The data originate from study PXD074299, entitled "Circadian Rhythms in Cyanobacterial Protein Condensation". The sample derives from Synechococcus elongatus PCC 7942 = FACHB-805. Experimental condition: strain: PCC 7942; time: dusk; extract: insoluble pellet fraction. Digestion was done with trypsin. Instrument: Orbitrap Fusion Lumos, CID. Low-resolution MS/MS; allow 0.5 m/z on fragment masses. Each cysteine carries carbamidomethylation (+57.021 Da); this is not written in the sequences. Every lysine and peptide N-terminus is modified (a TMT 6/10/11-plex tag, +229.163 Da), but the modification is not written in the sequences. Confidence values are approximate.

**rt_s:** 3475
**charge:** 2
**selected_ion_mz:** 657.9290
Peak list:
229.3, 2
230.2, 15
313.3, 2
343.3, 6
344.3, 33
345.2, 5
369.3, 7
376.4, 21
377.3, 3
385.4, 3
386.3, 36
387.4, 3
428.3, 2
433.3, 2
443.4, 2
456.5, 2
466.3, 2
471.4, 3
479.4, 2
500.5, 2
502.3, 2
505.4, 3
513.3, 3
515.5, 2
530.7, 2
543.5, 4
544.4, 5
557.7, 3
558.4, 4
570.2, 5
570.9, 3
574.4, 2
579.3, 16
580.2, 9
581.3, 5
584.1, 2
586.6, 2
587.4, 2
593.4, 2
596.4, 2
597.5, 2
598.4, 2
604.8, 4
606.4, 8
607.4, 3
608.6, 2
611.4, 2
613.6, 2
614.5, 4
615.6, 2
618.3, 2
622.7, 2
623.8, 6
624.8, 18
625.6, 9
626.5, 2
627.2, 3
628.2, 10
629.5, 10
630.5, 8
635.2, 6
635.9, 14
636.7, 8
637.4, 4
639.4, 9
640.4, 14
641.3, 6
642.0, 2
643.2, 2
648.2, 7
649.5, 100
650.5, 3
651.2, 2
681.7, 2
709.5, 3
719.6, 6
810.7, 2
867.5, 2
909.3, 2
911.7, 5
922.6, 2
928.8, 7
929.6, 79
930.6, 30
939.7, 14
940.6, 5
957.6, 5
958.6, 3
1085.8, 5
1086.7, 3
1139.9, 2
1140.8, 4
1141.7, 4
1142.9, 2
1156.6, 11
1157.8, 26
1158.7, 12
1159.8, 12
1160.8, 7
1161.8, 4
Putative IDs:
#1 RPIITEK - 95%
Formula: C54[13C]8H109N13[15N]2O15 | Precursor error: -0.2 ppm | Bond coverage: 5 of 6 | Taxon: Synechococcus elongatus | Stretches of unproven order: P2-I3
Annotation: 376.4: y1, 377.3: y1 M+1, 386.3: b1, 387.4: b1 M+1, 466.3: b2-NH3, 505.4: y2, 579.3: b3-NH3, 596.4: b3, 606.4: y3, 607.4: y3 M+1, 709.5: b4, 719.6: y4, 810.7: b5, 929.6: y6, 930.6: y6 M+1, 939.7: b6, 940.6: b6 M+1